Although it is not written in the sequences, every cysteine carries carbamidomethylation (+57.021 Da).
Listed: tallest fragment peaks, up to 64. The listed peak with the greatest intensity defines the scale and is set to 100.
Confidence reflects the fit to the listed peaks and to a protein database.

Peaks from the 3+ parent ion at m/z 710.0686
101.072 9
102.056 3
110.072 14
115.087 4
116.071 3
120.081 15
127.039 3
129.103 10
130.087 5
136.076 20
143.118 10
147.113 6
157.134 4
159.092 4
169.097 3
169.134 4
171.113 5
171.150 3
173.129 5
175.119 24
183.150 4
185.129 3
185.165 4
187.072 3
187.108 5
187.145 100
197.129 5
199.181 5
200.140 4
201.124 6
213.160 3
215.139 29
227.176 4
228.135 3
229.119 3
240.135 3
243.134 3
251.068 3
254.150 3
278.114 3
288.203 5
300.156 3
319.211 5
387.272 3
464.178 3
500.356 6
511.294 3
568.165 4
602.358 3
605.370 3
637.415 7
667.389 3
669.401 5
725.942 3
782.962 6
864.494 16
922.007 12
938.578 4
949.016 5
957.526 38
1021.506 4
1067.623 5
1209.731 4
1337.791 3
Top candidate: TLADYNIQK[Methyl]ESTLHLVLR [uncertain, 45%] or TLADYNIQK[Methyl]ESTIHLVLR [uncertain, 45%]
The I/L forms fit the peaks equally well.
Observed mass: 2127.184 Da
Matched peaks, taking the likeliest candidate: {"imm. Q": 101.072, "imm. E": 102.056, "imm. H": 110.072, "imm. Y": 136.076, "int LA-CO": 157.134, "y1": 175.119, "int LA": 185.129, "int LV-CO": 185.165, "int AD": 187.072, "a2": 187.145, "b2-H2O": 197.129, "int NI-CO": 200.140, "int LV": 213.160, "b2": 215.139, "int NI": 228.135, "int YN": 278.114, "y2": 288.203, "int LAD": 300.156, "y5++": 319.211, "y3": 387.272, "int ADYN": 464.178, "y4": 500.356, "y10++": 605.370, "y5": 637.415, "y11++": 669.401, "y12++": 725.942, "y13++": 782.962, "y14++": 864.494, "y15++": 922.007, "y8": 938.578, "y16-NH3++": 949.016, "y16++": 957.526, "y9": 1067.623, "y10": 1209.731, "y11": 1337.791}

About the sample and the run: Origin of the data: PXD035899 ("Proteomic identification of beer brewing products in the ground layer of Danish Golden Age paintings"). The sample: material: painting ground layer (canvas). Proteolysis was carried out with trypsin. The fragmentation method was HCD, and the measurements were made on Q Exactive HF.